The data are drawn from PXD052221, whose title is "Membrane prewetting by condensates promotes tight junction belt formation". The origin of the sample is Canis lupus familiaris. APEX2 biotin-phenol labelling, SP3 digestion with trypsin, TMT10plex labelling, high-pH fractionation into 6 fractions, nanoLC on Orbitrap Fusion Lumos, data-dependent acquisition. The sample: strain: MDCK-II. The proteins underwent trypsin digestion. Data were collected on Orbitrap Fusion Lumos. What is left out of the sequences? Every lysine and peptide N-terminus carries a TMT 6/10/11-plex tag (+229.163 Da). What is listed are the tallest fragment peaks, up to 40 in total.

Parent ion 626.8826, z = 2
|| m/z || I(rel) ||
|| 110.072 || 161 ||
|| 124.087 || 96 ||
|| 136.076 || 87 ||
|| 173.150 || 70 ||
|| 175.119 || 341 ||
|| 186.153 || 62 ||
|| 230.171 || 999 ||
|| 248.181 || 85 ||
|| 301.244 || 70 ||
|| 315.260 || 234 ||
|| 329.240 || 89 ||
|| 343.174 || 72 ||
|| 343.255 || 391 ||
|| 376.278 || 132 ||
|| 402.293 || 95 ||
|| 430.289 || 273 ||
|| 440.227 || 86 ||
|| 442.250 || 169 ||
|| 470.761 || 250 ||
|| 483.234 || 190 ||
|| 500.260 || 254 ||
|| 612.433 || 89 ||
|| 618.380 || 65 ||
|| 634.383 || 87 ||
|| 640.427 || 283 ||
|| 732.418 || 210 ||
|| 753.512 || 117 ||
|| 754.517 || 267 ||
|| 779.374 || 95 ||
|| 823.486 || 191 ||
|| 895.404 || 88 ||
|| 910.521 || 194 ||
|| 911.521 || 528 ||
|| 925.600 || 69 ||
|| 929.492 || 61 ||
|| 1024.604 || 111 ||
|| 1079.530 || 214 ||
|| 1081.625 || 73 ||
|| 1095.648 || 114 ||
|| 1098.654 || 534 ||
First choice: LSPLLPGGGGR
Certainty: near certain
Theoretical neutral mass: 1251.7502 Da; Protein: Melanoma inhibitory activity protein 2 (MIA2, A0A8C0PUB4); Species: Canis lupus; Neutral mass: 1251.751 Da
Ions assigned: 175.119 y1+; 230.171 whole tag; 315.260 a1+; 343.255 b1+; 402.293 a2+; 430.289 b2+; 483.234 y6-NH3+; 500.260 y6+; 612.433 a4+; 618.380 prec-NH3++; 640.427 b4+; 753.512 b5+; 823.486 y9+; 910.521 y10+